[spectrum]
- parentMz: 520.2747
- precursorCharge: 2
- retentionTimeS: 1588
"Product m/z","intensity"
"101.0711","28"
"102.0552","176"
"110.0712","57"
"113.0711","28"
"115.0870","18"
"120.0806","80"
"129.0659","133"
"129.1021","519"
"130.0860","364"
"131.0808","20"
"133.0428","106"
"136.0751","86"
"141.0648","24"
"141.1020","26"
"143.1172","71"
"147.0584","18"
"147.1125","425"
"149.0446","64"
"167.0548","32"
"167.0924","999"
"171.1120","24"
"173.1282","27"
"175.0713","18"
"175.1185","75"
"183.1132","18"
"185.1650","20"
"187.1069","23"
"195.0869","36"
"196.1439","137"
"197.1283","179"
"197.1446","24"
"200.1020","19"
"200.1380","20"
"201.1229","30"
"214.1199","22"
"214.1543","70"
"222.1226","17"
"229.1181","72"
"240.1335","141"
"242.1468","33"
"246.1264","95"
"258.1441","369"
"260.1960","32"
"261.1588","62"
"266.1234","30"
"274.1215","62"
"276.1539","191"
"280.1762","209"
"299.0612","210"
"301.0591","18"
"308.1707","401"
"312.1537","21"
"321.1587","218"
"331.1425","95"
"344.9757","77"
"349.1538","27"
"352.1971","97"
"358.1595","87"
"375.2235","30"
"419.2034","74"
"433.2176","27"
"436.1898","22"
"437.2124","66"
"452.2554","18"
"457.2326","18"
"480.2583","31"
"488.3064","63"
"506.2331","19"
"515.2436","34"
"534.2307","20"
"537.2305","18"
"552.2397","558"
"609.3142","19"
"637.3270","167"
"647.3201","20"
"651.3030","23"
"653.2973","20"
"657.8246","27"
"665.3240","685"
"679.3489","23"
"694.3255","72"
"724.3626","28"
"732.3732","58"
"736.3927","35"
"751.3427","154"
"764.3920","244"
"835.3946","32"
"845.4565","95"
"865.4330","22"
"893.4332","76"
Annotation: 147.1125 is y(1) +K | 276.1539 is y(2) +E | 375.2235 is y(3) +V | 488.3064 is y(4) +I | 732.3732 is y(6) +ED | 845.4565 is y(7) +L | 195.0869 is b(1) +(+57.02)-H | 308.1707 is b(2) +L | 437.2124 is b(3) +E | 552.2397 is b(4) +D | 665.3240 is b(5) +I | 764.3920 is b(6) +V | 893.4332 is b(7) +E | 129.1021 is y(1)-H2O | 130.0860 is y(1)-NH3 | 258.1441 is y(2)-H2O | 419.2034 is b(3)-H2O | 534.2307 is b(4)-H2O | 167.0924 is a(1) | 280.1762 is a(2) | 637.3270 is a(5) | 736.3927 is a(6) | 865.4330 is a(7) | 201.1229 is int(DI-CO) | 229.1181 is int(DI) | 358.1595 is int(LED) | 102.0552 is Imm-E | 110.0712 is Imm-H
What it could be: {"(+57.02)-HLEDIVEK": "uncertain", "H(+57.02)LEDIVEK": "outside chance"}
The peaks do not settle the modification site.
Source protein: Ribosome-binding protein 1 (Rrbp1, Q99PL5)
Residues: 1375-1382
Protein's organism: Mus musculus
Neutral mass: 1038.535 Da

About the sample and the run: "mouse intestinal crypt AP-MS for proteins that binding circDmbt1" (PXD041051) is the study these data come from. The sample comes from Mus musculus. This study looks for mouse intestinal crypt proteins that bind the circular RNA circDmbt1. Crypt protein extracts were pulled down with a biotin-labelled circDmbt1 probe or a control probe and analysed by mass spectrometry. Experimental condition: material: intestinal crypt protein extract; treatment: control RNA probe pull-down; extract: biotin RNA probe pull-down eluate. The peptides result from digestion with trypsin. Precursors were fragmented using HCD; instrument: Q Exactive.